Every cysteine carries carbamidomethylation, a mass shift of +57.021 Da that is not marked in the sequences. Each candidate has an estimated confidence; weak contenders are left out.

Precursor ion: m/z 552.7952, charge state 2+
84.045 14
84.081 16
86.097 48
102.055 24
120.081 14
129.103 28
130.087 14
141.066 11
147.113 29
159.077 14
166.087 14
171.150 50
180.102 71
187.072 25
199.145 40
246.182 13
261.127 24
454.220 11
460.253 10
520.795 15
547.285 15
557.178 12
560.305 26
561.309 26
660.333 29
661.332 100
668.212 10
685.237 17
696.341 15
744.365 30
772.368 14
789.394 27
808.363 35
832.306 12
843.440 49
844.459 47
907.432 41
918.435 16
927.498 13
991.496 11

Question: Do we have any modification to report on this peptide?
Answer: Yes, modified as follows: oxidation on M2.

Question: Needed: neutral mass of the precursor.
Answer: Result 1103.576 Da; calc: (m/z − 1.00728) × 2.

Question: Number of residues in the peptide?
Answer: Residues: 8.

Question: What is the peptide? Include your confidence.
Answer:
  LM(ox)KKYYDK, probability 0.90

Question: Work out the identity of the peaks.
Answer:
84.081  imm K-NH3
86.097  imm L/I
129.103  y1-H2O
130.087  y1-NH3
147.113  y1
261.127  b2
520.795  p-CH4SO++
843.440  b6
844.459  y6
927.498  y7-CH4SO
991.496  y7

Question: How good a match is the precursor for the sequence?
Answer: Calculated m/z: 552.7915; error: +6.6 ppm.

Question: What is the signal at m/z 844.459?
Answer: For m/z 844.459, the assignment is y6: the last 6 residues (KKYYDK), charge 1+.

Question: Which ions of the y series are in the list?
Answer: y1, y6 and y7.